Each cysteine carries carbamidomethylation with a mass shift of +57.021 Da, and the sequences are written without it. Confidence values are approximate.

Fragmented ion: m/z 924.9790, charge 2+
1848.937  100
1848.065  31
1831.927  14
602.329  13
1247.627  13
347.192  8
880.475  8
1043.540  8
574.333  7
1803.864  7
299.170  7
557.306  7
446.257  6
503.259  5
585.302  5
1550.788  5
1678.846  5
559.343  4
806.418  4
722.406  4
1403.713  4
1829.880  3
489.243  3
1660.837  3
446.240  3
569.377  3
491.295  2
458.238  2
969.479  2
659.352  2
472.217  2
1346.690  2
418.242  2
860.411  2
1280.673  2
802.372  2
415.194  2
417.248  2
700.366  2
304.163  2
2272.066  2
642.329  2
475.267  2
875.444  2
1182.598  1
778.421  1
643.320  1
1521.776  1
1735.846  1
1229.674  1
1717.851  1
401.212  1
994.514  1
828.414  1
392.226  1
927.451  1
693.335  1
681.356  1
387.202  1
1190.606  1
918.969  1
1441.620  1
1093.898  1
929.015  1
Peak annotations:
347.19  y3
446.26  y4
559.34  y5
722.41  y6
880.48  y8
1043.54  y9
1190.61  y10
1247.63  y11
1346.69  y12
1550.79  y14
1678.85  y15
1735.85  y16
299.17  b3
446.24  b4
503.26  b5
602.33  b6
659.35  b7
806.42  b8
969.48  b9
1660.84  y15-H2O
1717.85  y16-H2O
585.30  b6-NH3
642.33  b7-NH3
418.24  a4
475.27  a5
574.33  a6
778.42  a8
1848.94  precursor
304.16  internal FGV
Proposed sequence: IGQFGVGFYSAYLVAEK
Confidence in the match: 0.99
Mods: none | Elemental formula: C89H129N19O24 | Theoretical neutral mass: 1847.9458 Da | Precursor mass error: -1.3 ppm | Intensity explained: 67% | Backbone bonds with an ion: 13 of 16 | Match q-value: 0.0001

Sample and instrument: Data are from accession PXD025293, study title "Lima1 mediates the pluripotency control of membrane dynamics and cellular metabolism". Taxon: Mus musculus. Experimental condition: treatment: proximity-dependent biotinylation of Lima1 interactors; extract: anti-biotin antibody enrichment of biotinylated peptides. The peptides come from proteins digested with trypsin. MS instrument: timsTOF Pro. Fragment m/z values are singly charged equivalents where a charge could be assigned, and as recorded otherwise.